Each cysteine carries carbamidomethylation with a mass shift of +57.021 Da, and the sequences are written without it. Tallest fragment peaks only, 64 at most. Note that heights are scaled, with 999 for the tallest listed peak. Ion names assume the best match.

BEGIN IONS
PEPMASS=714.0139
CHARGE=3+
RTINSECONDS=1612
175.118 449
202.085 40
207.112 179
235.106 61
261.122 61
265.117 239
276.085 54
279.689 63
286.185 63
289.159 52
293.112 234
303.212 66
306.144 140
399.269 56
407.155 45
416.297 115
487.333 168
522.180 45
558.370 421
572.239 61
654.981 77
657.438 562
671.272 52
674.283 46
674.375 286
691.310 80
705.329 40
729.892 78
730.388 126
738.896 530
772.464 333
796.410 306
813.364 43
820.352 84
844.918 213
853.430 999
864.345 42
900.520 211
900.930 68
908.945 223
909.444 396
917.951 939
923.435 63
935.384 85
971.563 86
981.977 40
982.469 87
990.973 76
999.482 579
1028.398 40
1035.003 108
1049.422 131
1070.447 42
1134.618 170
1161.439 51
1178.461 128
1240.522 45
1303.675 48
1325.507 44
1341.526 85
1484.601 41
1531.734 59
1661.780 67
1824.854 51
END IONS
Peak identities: y1 +R = 175.118, y2 +K = 303.212, y3 +L = 416.297, y4 +A = 487.333, y5 +A = 558.370, y5^2 = 279.689, y6 +V = 657.438, y7 +D = 772.464, y8 +Q = 900.520, y9 +A = 971.563, y10 +Y = 1134.618, y12^2 +GR = 674.375, y13^2 +E = 738.896, y14^2 +D = 796.410, y15^2 +N = 853.430, y16^2 +E = 917.951, y17^2 +Y = 999.482, y18^2 +A = 1035.003, b3 +AAY = 306.144, b11 = 1240.522, y2-17 = 286.185, y3-17 = 399.269, y13-18^2 = 729.892, y13-17^2 = 730.388, y15-17^2 = 844.918, y16-18^2 = 908.945, y16-17^2 = 909.444, y17-17^2 = 990.973, int AY-28 = 207.112, int AY = 235.106, int YE-28 = 265.117, int YE = 293.112, int YEN = 407.155, int YEND = 522.180
Candidates, best first:
- AAYENDEGRYAQDVAALKR [99%]
Elemental formula: C91H142N28O32
Matched intensity: 82%
Bond coverage: 17 of 18
Source protein: SprD (sprD, A1E5U4)
Position in protein: 1456-1474
Taxon: Flavobacterium johnsoniae
Neutral mass: 2139.020 Da
Residues the ladder does not order: G8-R9

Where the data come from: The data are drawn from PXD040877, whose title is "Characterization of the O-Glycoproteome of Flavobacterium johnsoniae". Species sampled: Flavobacterium johnsoniae UW101. Protease used: trypsin. The instrument was Orbitrap Fusion Lumos.